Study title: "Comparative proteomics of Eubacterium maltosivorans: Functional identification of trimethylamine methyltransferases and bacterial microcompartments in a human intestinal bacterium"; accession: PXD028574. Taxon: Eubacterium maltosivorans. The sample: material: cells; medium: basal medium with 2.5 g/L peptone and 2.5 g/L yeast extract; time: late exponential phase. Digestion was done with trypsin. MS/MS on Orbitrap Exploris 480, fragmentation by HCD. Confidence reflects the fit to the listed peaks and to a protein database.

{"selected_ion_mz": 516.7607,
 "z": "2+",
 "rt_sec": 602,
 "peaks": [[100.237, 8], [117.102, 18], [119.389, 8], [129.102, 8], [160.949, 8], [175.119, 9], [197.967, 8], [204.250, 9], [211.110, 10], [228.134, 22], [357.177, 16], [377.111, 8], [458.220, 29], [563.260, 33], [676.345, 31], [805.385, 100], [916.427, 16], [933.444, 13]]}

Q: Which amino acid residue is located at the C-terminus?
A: R (arginine).

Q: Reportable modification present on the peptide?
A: Modifications to report: none.

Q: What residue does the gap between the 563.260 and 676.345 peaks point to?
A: The residue matching the gap of 113.085 is leucine or isoleucine (L/I), residue mass 113.084.

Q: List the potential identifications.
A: VQEIMQER [confident]

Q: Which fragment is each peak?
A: {"175.12": "y1+", "211.11": "b2-NH3+", "228.13": "b2+", "357.18": "b3+", "458.22": "y7-H2O++", "563.26": "y4+", "676.35": "y5+", "805.39": "y6+", "916.43": "y7-NH3+", "933.44": "y7+"}

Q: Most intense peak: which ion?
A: You are looking at y6+ at m/z 805.385, which corresponds to the last 6 residues (EIMQER), charge 1+.

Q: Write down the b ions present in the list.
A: b2 and b3.

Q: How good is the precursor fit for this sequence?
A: Error in ppm: -0.1 (calculated m/z 516.7608).

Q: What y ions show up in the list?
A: y1, y4, y5, y6 and y7.